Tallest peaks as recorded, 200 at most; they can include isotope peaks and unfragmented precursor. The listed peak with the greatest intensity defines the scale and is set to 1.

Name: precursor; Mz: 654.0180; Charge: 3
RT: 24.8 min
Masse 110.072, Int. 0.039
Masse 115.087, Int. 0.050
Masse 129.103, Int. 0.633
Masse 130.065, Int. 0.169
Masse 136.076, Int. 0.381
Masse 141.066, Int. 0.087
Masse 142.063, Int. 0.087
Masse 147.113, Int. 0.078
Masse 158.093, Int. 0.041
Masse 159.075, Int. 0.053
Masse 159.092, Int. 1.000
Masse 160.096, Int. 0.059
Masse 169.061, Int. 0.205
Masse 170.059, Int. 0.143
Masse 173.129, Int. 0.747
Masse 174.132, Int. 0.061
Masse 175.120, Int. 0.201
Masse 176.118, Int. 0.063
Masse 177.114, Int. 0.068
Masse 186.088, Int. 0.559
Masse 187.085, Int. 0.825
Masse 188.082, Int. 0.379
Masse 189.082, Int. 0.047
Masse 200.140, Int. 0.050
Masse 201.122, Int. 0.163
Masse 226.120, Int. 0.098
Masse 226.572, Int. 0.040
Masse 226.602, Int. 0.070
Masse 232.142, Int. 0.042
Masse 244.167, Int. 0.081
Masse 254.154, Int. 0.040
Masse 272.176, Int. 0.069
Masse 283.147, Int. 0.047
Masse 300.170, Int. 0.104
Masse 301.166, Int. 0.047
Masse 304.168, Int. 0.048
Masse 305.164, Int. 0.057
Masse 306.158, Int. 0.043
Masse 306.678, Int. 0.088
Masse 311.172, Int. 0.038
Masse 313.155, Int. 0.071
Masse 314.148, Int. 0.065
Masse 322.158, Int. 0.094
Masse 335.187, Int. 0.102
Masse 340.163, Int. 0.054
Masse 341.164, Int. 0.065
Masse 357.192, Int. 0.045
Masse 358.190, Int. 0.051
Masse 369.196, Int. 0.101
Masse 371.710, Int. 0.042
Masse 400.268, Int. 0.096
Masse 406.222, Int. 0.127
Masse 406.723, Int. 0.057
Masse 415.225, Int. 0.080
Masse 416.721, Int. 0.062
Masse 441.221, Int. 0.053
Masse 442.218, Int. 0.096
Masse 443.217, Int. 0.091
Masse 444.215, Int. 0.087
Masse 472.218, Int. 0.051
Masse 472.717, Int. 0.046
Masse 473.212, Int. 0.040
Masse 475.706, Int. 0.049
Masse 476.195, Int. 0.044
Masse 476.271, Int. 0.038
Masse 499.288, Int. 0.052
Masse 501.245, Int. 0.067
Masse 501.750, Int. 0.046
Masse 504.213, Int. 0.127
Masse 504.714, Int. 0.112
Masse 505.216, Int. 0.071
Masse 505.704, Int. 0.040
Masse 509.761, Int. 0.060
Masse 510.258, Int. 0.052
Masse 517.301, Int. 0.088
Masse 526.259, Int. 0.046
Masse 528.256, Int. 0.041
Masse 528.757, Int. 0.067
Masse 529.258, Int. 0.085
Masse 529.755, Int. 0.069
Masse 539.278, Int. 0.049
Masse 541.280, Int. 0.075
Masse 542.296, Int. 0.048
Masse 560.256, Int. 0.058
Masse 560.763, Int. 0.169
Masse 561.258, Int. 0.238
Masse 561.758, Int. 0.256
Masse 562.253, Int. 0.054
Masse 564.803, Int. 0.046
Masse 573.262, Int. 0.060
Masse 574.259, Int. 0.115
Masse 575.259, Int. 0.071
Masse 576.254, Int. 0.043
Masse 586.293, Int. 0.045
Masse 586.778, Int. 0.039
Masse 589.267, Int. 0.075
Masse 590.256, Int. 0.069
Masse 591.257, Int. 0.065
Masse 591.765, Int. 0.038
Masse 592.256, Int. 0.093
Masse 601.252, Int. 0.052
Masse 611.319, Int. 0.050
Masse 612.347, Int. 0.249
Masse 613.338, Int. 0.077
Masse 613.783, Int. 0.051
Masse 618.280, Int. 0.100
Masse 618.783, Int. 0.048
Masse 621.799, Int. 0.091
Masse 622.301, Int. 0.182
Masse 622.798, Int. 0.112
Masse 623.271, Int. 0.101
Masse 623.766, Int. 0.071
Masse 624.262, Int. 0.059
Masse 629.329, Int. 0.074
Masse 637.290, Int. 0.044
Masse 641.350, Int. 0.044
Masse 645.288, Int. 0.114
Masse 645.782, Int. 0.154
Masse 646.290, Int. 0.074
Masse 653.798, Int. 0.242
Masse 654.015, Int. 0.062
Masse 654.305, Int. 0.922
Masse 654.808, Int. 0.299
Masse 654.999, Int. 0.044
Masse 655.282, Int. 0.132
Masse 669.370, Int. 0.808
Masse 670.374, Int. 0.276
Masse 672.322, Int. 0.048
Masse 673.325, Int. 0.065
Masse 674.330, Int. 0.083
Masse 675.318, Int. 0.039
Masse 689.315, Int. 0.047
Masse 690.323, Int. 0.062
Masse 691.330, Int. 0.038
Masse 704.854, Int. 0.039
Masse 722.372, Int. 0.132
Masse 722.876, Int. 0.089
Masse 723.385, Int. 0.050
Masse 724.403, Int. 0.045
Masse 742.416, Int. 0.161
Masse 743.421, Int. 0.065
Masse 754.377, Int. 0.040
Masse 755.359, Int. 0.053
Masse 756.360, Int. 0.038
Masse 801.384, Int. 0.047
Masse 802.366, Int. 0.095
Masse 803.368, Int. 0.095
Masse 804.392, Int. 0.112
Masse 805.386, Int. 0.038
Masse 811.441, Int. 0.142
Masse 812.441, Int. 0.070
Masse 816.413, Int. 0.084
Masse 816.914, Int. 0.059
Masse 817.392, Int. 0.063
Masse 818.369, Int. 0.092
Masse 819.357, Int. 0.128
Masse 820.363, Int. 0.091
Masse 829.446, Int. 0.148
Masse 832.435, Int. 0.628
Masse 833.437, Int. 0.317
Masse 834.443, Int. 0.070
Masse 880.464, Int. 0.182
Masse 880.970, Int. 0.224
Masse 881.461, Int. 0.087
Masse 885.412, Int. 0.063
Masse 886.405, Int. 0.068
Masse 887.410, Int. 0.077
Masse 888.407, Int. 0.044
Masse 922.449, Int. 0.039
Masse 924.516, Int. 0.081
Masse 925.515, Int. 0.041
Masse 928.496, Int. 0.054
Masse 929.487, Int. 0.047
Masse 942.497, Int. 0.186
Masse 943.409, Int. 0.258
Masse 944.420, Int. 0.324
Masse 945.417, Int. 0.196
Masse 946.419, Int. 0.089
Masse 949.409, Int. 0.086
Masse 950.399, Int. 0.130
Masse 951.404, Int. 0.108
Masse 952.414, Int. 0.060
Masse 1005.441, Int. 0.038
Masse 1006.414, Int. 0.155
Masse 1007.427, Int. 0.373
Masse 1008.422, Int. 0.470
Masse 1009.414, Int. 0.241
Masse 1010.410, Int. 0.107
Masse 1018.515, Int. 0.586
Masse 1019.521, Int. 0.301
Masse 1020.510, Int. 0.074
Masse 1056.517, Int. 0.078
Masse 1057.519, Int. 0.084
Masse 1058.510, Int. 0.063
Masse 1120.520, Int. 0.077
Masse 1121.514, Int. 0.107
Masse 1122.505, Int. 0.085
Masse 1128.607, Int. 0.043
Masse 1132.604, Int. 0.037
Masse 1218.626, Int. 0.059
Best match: TVKSTPQSIWYGPDRPK (high, 99%)
Monoisotopic mass: 1959.0214 Da | Explained intensity: 37% | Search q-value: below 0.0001 | Precursor neutral mass: 1959.032 Da | Order taken from the database: T1-V2, S4-T5, P6-Q7, P13-D14
Matched peaks:
ion	m/z
y(1)	147.113
y(2)	244.167
y(3)	400.268
y(5)	612.347
y(5)²⁺	306.678
y(6)	669.370
y(6)²⁺	335.187
y(7)	832.435
y(7)²⁺	416.721
y(8)	1018.515
y(8)²⁺	509.761
y(10)	1218.626
y(12)²⁺	722.372
y(14)²⁺	816.413
y(15)²⁺	880.464
b(2)	201.122
b(5)	517.301
b(7)	742.416
b(7)²⁺	371.710
b(8)	829.446
b(8)²⁺	415.225
b(10)	1128.607
b(10)²⁺	564.803
y(1)-H2O	129.103
y(8)-NH3²⁺	501.245
b(5)-H2O	499.288
b(7)-H2O	724.403
b(8)-H2O	811.441
b(8)-H2O²⁺	406.222
b(9)-H2O	924.516
a(2)	173.129
prec³⁺	654.015
internal PQS	313.155
immonium Y	136.076
immonium W	159.092
immonium W M+1	160.096
a(2) M+1	174.132
b(8)-H2O²⁺ M+1	406.723
y(8)-NH3²⁺ M+1	501.750
y(8)²⁺ M+1	510.258
y(6) M+1	670.374
y(12)²⁺ M+1	722.876
b(7) M+1	743.421
b(8)-H2O M+1	812.441
y(14)²⁺ M+1	816.914
y(7) M+1	833.437
y(7) M+2	834.443
y(15)²⁺ M+1	880.970
b(9)-H2O M+1	925.515
y(8) M+1	1019.521

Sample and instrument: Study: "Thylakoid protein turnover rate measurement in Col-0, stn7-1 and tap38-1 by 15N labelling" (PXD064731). The biological source of the sample is Arabidopsis thaliana. Experimental condition: strain: Col-0; genotype: wild type; treatment: 15N metabolic labelling. The protease used was trypsin. Setup: Orbitrap Exploris 240, HCD.